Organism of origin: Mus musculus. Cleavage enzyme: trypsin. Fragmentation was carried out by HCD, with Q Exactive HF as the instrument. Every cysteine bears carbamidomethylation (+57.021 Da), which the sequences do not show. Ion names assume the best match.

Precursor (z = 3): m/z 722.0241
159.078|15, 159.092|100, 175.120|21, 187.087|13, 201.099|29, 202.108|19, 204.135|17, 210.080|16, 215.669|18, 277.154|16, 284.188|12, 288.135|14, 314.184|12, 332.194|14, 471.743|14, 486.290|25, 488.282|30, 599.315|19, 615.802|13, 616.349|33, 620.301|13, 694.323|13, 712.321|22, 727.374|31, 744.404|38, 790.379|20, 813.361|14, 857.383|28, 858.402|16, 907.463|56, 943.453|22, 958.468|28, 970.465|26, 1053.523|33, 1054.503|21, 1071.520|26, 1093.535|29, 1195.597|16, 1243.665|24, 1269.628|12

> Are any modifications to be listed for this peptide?
No.

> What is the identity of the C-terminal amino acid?
Arginine, symbol R.

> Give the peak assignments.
[(175.120, "y1+ +R"), (488.282, "y4+ +KQG"), (616.349, "y5+ +Q"), (744.404, "y6+ +Q"), (907.463, "y7+ +Y"), (1093.535, "y8+ +W"), (159.078, "b2+ +AS"), (694.323, "b7+"), (857.383, "b8+ +Y"), (970.465, "b9+ +L"), (1071.520, "b10+ +T"), (599.315, "y5-NH3+"), (727.374, "y6-NH3+"), (1053.523, "b10-H2O+"), (1054.503, "b10-NH3+"), (620.301, "b11-H2O++"), (958.468, "b16-NH3++"), (277.154, "int YL"), (159.092, "imm W")]

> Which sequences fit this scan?
  ASGNIHNYLTWYQQKQGR | 90%

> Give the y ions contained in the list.
y1, y4, y5, y6, y7 and y8.

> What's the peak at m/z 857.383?
At m/z 857.383 the ion is b8+, which denotes the first 8 residues (ASGNIHNY), charge 1+.